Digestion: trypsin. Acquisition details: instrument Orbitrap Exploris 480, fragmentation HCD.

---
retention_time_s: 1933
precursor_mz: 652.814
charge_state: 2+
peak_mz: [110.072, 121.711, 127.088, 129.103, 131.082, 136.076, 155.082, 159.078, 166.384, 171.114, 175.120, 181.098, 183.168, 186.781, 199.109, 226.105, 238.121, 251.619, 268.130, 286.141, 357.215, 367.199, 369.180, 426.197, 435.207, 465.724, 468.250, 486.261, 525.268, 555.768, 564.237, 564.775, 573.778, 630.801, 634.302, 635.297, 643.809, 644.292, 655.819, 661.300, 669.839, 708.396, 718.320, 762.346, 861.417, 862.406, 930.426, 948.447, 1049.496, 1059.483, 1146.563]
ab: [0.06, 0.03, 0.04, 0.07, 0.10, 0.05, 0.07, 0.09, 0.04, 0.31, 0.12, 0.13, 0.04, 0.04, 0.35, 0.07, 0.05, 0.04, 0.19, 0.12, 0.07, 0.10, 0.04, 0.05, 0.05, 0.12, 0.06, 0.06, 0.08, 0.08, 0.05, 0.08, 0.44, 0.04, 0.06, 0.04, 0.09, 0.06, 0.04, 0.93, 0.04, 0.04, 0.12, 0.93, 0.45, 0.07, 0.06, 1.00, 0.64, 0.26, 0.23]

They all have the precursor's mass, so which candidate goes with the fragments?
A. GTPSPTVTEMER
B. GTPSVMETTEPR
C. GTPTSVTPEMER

Choose C, GTPTSVTPEMER.

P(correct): 0.99
Peak assignments:
a2	131.08
b2	159.08
int. TP-CO	171.11
y1	175.12
int. TP-H2O	181.10
int. TP	199.11
b3-H2O	238.12
int. PTS-H2O	268.13
int. PTS	286.14
b5-H2O	426.20
y3	435.21
y8-H2O++	465.72
int. PTSVT	486.26
b6-H2O	525.27
y4	564.24
y10-H2O++	564.78
y10++	573.78
prec-H2O++	643.81
prec-NH3++	644.29
y5	661.30
y6	762.35
y7	861.42
y8-H2O	930.43
y8	948.45
y9	1049.50
y10	1146.56